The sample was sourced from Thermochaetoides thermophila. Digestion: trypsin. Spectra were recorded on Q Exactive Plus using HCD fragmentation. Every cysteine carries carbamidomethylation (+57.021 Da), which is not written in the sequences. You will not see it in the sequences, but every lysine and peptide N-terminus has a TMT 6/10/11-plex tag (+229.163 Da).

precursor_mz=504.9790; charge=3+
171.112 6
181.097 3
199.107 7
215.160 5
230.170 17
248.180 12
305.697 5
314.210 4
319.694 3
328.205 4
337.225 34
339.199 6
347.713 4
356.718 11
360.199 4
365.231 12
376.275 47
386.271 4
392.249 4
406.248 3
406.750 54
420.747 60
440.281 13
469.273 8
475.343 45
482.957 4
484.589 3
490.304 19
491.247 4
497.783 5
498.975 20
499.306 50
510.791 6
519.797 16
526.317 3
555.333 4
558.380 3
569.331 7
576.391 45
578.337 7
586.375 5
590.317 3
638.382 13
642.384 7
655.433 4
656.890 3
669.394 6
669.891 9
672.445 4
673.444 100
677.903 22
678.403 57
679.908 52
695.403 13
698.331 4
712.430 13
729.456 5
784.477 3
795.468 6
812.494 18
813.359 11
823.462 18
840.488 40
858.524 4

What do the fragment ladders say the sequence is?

Since the precursor at m/z 504.9790 has charge 3+, its neutral mass is 1511.915 Da.

Beginning at water plus a proton (19.018), read the y ions from the C-terminus:
y1 376.275: +357.257 = K(+229.16)
y2 475.343: +99.068 = V
y3 576.391: +101.048 = T
y4 673.444: +97.053 = P
y6 858.524: +185.080 = a gap consistent with A + N, or G + Q
Delta (MH+ - last y): 654.40 = a gap that this step does not resolve

b ladder from the N-terminus, baseline proton = 1.007:
b1 386.271: +385.264 = R with the terminal +229.16
b? 712.430: +326.159 = a gap that this step does not resolve
b? 840.488: +128.058 = Q

b 386.271 plus y 858.524 differs from the neutral mass plus two protons by 269.13 = a gap that this step does not resolve
b 712.430 plus y 858.524 differs from the neutral mass plus two protons by 57.02 = G

What the steps support is R(269.13 Da)GQPTVK; they leave the rest open.

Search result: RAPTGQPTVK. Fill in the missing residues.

269.13 = APT (calculated 269.138)
The peptide's calculated mass is 1511.919 Da.

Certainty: near certain
Fragment annotation:
PT-CO internal: 171.11
PT-H2O internal: 181.10
PT internal: 199.11
intact tag: 230.17
b4-NH3++: 319.69
b4++: 328.21
y4++: 337.23
b5-H2O++: 347.71
b5++: 356.72
y1+: 376.28
b1+: 386.27
y5-H2O++: 392.25
b6++: 420.75
b2-NH3+: 440.28
b7++: 469.27
y2+: 475.34
precursor-H2O+++: 498.98
precursor-NH3+++: 499.31
b8-H2O++: 510.79
b8++: 519.80
y9-H2O++: 555.33
y3-H2O+: 558.38
b9++: 569.33
y3+: 576.39
b4-NH3+: 638.38
y4-H2O+: 655.43
y4+: 673.44
b5-NH3+: 695.40
b5+: 712.43
y5-NH3+: 784.48
a6+: 812.49
b6-NH3+: 823.46
b6+: 840.49
y6+: 858.52